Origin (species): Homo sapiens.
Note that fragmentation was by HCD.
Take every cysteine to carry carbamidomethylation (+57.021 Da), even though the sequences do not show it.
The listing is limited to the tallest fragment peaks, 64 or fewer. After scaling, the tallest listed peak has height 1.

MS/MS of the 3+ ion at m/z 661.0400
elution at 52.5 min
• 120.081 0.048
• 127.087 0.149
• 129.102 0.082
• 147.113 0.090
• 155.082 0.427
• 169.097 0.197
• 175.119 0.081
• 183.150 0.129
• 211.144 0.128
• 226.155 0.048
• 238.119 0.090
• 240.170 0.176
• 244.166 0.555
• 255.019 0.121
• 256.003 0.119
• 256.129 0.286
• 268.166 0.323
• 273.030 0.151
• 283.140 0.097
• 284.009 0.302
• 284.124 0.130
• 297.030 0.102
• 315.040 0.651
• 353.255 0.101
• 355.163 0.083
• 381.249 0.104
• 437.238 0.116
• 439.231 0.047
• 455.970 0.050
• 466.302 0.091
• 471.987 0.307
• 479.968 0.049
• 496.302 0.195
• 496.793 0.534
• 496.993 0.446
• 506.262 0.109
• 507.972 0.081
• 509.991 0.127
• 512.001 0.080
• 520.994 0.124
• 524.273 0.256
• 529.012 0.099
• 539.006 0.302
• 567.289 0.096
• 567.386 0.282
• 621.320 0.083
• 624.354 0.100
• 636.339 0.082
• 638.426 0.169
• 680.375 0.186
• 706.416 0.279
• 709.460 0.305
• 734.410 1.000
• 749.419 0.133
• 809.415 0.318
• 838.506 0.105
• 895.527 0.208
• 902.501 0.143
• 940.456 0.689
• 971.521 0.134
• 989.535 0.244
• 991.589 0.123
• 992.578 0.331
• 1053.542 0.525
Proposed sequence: PPELSPIPASPGQ(+0.98)AAPLLPK, probability 0.99
Formula: C92H149N21O27; Calculated mass: 1980.0932 Da; Backbone bonds with an ion: 13 of 19; Organism: Homo sapiens; Observed mass: 1980.098 Da; Residues the ladder does not order: P1-L4, P8-A9, P16-L18
Peak identities: y_1-H2O 129.102, y_1 147.113, y_2-H2O 226.155, PAS-H2O internal 238.119, y_2 244.166, PAS internal 256.129, PGQ(+0.98) internal 284.124, PGQ(+0.98)A internal 355.163, b_4 437.238, y_10(2+) 496.793, b_5-H2O 506.262, b_5 524.273, y_5 567.386, b_6 621.320, y_13(2+) 624.354, y_6 638.426, a_7 706.416, y_7 709.460, b_7 734.410, y_8 838.506, y_9 895.527, b_9 902.501, b_10-H2O 971.521, b_10 989.535, y_10 992.578